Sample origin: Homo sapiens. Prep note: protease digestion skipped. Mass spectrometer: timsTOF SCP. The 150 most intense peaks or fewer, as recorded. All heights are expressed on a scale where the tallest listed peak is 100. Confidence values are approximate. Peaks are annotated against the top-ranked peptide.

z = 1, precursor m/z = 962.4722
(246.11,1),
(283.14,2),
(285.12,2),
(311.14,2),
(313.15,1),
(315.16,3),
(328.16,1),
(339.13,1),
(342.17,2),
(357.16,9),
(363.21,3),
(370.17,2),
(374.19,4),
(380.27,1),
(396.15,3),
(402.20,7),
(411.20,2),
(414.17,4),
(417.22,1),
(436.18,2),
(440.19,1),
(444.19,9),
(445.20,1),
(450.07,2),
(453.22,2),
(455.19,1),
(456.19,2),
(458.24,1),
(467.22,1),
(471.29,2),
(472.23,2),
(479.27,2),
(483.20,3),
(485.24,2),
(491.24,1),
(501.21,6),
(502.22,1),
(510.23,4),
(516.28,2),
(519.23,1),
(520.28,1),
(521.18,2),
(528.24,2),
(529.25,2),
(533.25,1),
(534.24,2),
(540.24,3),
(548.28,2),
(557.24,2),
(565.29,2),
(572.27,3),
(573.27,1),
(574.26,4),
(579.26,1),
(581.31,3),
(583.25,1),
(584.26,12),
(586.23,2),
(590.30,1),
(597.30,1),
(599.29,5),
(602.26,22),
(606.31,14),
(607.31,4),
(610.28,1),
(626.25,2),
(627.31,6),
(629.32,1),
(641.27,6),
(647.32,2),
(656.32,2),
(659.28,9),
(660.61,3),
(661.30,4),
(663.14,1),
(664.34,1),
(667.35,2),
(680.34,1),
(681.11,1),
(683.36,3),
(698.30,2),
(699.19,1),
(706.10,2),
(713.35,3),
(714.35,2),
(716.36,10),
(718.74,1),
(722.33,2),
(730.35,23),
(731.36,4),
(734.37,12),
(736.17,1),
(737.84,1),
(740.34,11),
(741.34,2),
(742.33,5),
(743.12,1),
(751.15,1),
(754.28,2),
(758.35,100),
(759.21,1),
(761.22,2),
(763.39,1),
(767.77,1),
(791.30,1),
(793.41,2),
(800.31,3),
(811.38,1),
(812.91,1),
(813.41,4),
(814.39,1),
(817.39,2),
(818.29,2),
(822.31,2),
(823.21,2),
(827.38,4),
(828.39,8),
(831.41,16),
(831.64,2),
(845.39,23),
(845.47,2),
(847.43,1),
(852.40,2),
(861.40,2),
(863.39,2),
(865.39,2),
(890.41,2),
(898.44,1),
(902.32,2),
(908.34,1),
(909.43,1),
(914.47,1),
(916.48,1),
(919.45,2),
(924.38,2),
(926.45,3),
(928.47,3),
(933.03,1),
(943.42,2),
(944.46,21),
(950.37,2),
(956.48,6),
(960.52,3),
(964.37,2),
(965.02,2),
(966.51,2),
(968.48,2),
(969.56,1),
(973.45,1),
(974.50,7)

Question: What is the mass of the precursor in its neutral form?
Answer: Mass (neutral) 961.465 Da, computed as (m/z − 1.00728) × 1.

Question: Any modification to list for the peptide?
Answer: No, none.

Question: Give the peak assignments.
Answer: y7+ (606.31), y8+ +Q (734.37), y9+ +P (831.41), b3+ +MPQ (357.16), b4+ +S (444.19), b5+ +G (501.21), b6+ +T (602.26), b7+ +G (659.28), b8+ +V (758.35), b9+ +S (845.39), y8-H2O+ (716.36), y9-H2O+ (813.41), y9-NH3+ (814.39), b5-H2O+ (483.20), b6-H2O+ (584.26), b7-H2O+ (641.27), b8-H2O+ (740.34), b9-H2O+ (827.38), a6+ (574.26), a8+ (730.35), a9+ (817.39), precursor-H2O+ (944.46), SGT internal (246.11), PQS internal (313.15), GTGV internal (315.16), PQSG internal (370.17), PQSGTG internal (528.24), b4+ isotope (445.20), b5+ isotope (502.22), y7+ isotope (607.31), a8+ isotope (731.36), b8-H2O+ isotope (741.34)

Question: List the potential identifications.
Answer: MPQSGTGVSV (0.99)

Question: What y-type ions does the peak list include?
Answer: y7, y8 and y9.

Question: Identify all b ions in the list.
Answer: b3, b4, b5, b6, b7, b8 and b9.